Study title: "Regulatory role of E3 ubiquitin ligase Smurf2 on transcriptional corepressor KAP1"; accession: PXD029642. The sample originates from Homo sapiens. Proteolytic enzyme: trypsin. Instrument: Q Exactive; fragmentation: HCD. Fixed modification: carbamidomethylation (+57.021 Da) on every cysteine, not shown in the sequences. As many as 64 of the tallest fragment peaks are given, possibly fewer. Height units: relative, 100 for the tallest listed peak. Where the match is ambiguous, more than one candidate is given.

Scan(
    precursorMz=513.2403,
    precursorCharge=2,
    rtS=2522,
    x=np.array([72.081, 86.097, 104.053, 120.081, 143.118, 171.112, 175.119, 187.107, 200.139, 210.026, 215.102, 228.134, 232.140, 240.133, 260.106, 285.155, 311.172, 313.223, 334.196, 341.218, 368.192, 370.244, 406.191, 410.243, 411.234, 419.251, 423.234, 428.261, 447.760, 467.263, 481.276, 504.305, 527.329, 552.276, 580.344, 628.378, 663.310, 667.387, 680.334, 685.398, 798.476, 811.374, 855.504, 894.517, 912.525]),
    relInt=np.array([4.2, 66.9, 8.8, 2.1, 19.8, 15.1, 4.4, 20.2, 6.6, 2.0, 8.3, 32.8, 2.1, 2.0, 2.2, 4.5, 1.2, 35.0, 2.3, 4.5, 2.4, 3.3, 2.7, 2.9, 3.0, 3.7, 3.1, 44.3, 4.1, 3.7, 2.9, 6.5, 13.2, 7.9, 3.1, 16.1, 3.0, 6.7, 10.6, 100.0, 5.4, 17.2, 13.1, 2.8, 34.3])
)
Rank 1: DVMQETFR
Match confidence: 0.99
Modified residues: none; Theoretical neutral mass: 1024.4648 Da; Precursor error: +1.2 ppm; Intensity explained: 16%; Cleavages seen: 5 of 7; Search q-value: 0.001
Annotation: y1 = 175.119, y3 = 423.234, y4 = 552.276, y5 = 680.334, y6 = 811.374, y6^2+ = 406.191, b2 = 215.102, y5-NH3 = 663.310, a2 = 187.107, V immonium = 72.081, M immonium = 104.053, F immonium = 120.081